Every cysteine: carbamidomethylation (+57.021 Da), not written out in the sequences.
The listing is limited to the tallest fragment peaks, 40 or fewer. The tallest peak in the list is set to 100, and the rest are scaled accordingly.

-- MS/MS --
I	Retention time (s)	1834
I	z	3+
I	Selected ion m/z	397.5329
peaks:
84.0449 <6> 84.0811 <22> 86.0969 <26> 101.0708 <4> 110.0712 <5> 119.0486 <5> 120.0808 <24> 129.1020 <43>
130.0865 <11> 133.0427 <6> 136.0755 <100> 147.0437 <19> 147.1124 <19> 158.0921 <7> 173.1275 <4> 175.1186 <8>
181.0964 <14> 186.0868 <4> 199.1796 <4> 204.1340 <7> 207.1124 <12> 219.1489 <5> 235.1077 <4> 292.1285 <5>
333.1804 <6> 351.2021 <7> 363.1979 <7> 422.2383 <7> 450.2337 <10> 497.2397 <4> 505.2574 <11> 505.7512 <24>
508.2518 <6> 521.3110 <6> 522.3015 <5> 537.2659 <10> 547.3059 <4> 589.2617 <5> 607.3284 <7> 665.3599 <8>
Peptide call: YQSFKDFQK - 99%
Mods: none
Chemical formula: C56H79N13O16
Calculated monoisotopic mass: 1189.5768 Da
Bond coverage: 5 of 8
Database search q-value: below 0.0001
Protein match: RNA helicase (100113749, A0A7M7QR09)
Position in protein: 328-336
Residues whose order the peaks leave open: Y1-Q2, S3-F4, F7-Q8
Peak identities: 136.0755: immonium Y, 129.1020: y1-H2O, 120.0808: immonium F, 505.7512: y8-NH3 2+, 84.0811: immonium K-NH3, 147.1124: y1, 207.1124: internal SF-CO, 130.0865: y1-NH3, 505.2574: y8-H2O 2+, 537.2659: y4, 450.2337: y7 2+, 665.3599: y5, 422.2383: y3, 84.0449: immonium Q-NH3, 333.1804: y5 2+, 292.1285: b2, 101.0708: immonium Q, 235.1077: internal SF

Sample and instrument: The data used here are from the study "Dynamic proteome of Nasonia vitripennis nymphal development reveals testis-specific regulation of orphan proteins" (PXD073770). The sample originates from Nasonia vitripennis. Protein cleavage by trypsin. Spectra from Q Exactive HF.